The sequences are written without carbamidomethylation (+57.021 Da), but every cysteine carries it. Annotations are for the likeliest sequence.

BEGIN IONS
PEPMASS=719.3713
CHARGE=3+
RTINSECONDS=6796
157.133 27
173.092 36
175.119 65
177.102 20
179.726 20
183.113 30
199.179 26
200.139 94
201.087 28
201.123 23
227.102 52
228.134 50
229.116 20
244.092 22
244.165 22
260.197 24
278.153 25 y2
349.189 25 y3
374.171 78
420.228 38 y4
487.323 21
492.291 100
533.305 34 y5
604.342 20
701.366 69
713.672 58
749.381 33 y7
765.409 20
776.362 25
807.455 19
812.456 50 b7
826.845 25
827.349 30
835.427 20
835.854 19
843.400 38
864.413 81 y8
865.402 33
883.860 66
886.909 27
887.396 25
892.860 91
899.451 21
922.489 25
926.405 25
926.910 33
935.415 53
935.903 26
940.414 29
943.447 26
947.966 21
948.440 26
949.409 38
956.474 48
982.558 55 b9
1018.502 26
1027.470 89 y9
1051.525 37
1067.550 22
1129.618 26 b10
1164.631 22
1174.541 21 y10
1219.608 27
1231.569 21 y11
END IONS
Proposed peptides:
#1 KLNLVDELGFYDDTIAAMK: secure
Elemental formula: C97H154N22O31S; Error: +2.3 ppm; Explained intensity: 21%; Cleavages seen: 10 of 18; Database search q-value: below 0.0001; Source protein: Signal peptide peptidase (BATR1942_12500, A0ABM5M090); Position in protein: 257-275; Species: Bacillus atrophaeus; Precursor neutral mass: 2155.092 Da

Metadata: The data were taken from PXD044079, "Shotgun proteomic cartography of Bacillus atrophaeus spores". Derived from Bacillus atrophaeus ATCC 9372. Sample details: strain: ATCC 9372; material: spores; extract: SDS-PAGE single band, trypsin digest. Enzyme used for proteolysis: trypsin. MS/MS acquired on Q Exactive HF.